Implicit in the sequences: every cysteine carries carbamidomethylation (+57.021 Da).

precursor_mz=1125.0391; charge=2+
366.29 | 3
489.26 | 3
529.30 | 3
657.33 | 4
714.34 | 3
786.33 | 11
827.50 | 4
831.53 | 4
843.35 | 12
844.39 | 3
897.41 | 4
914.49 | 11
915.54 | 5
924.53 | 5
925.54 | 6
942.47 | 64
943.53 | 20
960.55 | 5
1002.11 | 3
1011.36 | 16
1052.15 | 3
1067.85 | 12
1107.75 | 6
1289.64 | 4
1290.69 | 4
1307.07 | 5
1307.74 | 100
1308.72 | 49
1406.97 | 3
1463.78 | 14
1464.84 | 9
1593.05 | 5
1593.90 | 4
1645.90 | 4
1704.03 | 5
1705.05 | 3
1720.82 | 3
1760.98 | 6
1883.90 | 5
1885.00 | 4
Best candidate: DIHYQEGVPSYEQVDQLTK
How sure: very strong
Runners-up: none found
Modified residues: none
Molecular formula: C99H149N25O35
Calculated mass: 2248.0648 Da
Error: -0.5 ppm
Share of listed intensity explained: 82%
Backbone bonds with an ion: 13 of 18
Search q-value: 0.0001
Protein match: Staphopain B (sspB, Q99V46)
Species: Staphylococcus aureus
Order not fixed by the main ion series: P9-Y11, Q13-V14, Q16-T18
Identified fragments: 366.29 b3+ | 489.26 y4+ | 529.30 b4+ | 657.33 b5+ | 786.33 b6+ | 831.53 y7+ | 843.35 b7+ | 844.39 b7+ iso1 | 914.49 a8+ | 924.53 b8-H2O+ | 925.54 b8-NH3+ | 942.47 b8+ | 960.55 y8+ | 1011.36 y17++ | 1052.15 b18++ | 1067.85 y18++ | 1307.74 y11+ | 1308.72 y11+ iso1 | 1463.78 y13+ | 1464.84 y13+ iso1 | 1645.90 b14+ | 1720.82 y15+ | 1760.98 b15+ | 1883.90 y16+ | 1885.00 y16+ iso1

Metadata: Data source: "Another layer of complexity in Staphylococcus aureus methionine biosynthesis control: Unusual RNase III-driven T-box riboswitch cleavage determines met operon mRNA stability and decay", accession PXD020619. Material from Staphylococcus aureus subsp. aureus str. Newman was analysed. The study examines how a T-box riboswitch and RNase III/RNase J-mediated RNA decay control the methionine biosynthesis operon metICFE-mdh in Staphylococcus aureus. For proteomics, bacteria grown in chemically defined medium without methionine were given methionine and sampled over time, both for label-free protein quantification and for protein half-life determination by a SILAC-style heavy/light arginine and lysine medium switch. Cleavage enzyme: trypsin. Note that fragmentation was by CID. Fragment masses are of low resolution, good to about 0.5 m/z.